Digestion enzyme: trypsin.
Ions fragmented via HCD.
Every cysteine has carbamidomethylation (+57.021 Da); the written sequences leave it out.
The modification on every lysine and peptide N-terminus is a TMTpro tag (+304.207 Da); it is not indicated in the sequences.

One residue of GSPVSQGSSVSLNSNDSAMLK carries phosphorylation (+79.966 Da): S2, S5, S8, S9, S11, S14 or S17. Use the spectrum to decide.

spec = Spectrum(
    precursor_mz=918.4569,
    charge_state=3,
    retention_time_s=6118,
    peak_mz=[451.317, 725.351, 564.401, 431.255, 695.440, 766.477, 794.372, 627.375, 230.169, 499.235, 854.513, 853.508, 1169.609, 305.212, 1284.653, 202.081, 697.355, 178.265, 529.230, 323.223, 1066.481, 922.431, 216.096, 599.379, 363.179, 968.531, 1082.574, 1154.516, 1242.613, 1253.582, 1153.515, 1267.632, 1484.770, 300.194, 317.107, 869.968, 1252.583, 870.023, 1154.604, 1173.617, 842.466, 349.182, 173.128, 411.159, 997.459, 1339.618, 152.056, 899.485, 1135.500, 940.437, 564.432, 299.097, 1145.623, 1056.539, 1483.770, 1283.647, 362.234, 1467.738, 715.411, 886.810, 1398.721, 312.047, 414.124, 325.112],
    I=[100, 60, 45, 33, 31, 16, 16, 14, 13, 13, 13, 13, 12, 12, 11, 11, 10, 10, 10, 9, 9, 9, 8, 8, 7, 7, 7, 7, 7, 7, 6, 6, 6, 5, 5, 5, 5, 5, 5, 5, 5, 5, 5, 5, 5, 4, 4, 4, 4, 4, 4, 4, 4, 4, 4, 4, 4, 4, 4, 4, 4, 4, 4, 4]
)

So it is S2: GS[+79.9663]PVSQGSSVSLNSNDSAMLK. ion(s): b2 at 529.230 and b4 at 725.351 | fits: S2 | does not fit: S5. The observation of b2 at 529.230, b4 at 725.351 and b7 at 997.459 is consistent with S2 and inconsistent with S8. b2 at 529.230, b4 at 725.351 and b7 at 997.459 can be matched with the modification on S2, but not with it on S9.

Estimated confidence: 99%
Ion assignments: 451.317 -> y1; 564.401 -> y2; 695.440 -> y3; 766.477 -> y4; 853.508 -> y5; 968.531 -> y6; 1082.574 -> y7; 1169.609 -> y8; 1283.647 -> y9; 1483.770 -> y11; 362.234 -> b1; 529.230 -> b2; 725.351 -> b4; 940.437 -> b6; 997.459 -> b7; 431.255 -> b2-H3PO4; 627.375 -> b4-H3PO4; 794.372 -> b5-H2O; 842.466 -> b6-H3PO4; 922.431 -> b6-H2O; 899.485 -> b7-H3PO4; 1066.481 -> b8-H2O; 1153.515 -> b9-H2O; 1252.583 -> b10-H2O; 1339.618 -> b11-H2O; 697.355 -> a4; 202.081 -> NS internal; 216.096 -> SQ internal; 299.097 -> SND-H2O internal; 317.107 -> SND internal; 305.212 -> whole tag; 854.513 -> y5+i; 1154.516 -> b9-H2O+i; 1253.582 -> b10-H2O+i; 1484.770 -> y11+i